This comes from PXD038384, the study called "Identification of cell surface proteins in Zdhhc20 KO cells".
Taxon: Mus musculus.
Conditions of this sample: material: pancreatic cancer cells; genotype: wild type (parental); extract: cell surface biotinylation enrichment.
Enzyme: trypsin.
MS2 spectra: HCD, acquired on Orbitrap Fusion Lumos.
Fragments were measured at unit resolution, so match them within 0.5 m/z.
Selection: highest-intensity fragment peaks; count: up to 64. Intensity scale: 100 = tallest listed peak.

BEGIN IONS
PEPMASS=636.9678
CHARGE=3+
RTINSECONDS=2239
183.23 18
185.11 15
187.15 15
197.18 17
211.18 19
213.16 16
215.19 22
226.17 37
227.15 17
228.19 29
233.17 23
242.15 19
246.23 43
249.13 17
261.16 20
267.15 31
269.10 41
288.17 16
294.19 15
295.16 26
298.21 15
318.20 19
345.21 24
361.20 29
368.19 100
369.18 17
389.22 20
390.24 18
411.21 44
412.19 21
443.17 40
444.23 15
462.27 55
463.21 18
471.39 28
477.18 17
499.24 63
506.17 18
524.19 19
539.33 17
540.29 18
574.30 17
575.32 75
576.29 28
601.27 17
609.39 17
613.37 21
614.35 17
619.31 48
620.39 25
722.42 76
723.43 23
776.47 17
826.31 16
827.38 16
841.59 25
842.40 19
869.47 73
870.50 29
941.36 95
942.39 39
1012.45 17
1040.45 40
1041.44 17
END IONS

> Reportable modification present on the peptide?
No reportable modification.

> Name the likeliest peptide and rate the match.
1. MHVMPDDDVFFITDVK	firm

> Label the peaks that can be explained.
246.23 [y2+]; 361.20 [y3+]; 462.27 [y4+]; 575.32 [y5+]; 288.17 [y5++]; 722.42 [y6+]; 869.47 [y7+]; 269.10 [b2+]; 368.19 [b3+]; 499.24 [b4+]; 826.31 [b7+]; 941.36 [b8+]; 471.39 [b8++]; 1040.45 [b9+]; 228.19 [y2-H2O+]; 369.18 [b3+ M+1]; 463.21 [y4+ M+1]; 576.29 [y5+ M+1]; 723.43 [y6+ M+1]; 870.50 [y7+ M+1]; 942.39 [b8+ M+1]; 1041.44 [b9+ M+1]

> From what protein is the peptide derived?
Leucine-rich repeats and immunoglobulin-like domains protein 1 (Lrig1, P70193), residues 650 to 665.